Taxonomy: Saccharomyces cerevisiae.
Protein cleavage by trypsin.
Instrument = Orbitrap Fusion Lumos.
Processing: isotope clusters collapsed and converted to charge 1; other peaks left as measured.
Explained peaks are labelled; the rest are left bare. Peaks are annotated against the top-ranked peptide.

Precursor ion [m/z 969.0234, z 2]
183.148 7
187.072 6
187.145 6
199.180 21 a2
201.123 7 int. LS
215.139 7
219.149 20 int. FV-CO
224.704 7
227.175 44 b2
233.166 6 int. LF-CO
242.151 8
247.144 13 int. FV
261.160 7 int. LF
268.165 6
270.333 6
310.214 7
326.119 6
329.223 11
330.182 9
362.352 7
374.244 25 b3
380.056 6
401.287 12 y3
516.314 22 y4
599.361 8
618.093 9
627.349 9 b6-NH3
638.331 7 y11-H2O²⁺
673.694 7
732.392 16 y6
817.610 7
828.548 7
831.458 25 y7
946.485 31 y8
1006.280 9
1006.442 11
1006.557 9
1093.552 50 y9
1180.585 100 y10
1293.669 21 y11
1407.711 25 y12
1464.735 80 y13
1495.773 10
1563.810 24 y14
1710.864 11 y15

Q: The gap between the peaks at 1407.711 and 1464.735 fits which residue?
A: It works out to 57.024, which fits glycine (G) (residue mass 57.021).

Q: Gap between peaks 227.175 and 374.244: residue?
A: Taking the difference yields 147.069, in agreement with phenylalanine (F), residue mass 147.068.

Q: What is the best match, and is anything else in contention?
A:
1. ILFVGNLSFDVTDDLLR (prob. 0.99)

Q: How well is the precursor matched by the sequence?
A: Referenced to the computed m/z of 969.0226, the error is +0.9 ppm.

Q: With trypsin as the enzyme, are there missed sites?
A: Missed cleavages: none.

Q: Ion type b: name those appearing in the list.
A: b2 and b3.

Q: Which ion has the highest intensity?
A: The annotation at m/z 1180.585 is y10, which stands for the last 10 residues (SFDVTDDLLR), charge 1+.